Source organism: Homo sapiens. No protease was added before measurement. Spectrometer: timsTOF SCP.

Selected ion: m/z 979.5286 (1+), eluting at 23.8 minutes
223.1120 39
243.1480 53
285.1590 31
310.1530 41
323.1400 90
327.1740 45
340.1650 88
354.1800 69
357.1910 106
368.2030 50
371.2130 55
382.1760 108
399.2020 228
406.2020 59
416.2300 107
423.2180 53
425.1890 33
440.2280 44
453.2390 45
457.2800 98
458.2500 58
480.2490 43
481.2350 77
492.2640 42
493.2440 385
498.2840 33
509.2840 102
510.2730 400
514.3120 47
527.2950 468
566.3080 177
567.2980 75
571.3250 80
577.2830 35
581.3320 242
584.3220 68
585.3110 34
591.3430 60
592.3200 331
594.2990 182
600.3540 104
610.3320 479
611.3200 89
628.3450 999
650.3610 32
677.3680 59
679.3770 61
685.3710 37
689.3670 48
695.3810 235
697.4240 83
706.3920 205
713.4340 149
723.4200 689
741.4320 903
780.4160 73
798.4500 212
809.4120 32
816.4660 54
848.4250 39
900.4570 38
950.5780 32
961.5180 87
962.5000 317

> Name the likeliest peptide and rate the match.
GLNNKTIGY, 99%

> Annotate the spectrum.
453.2390: y4, 581.3320: y5, 695.3810: y6, 809.4120: y7, 285.1590: b3, 399.2020: b4, 527.2950: b5, 628.3450: b6, 741.4320: b7, 798.4500: b8, 677.3680: y6-H2O, 382.1760: b4-NH3, 509.2840: b5-H2O, 510.2730: b5-NH3, 610.3320: b6-H2O, 611.3200: b6-NH3, 723.4200: b7-H2O, 600.3540: a6, 713.4340: a7, 961.5180: precursor-H2O, 962.5000: precursor-NH3, 243.1480: int. NK, 357.1910: int. NNK, 457.2800: int. NKTI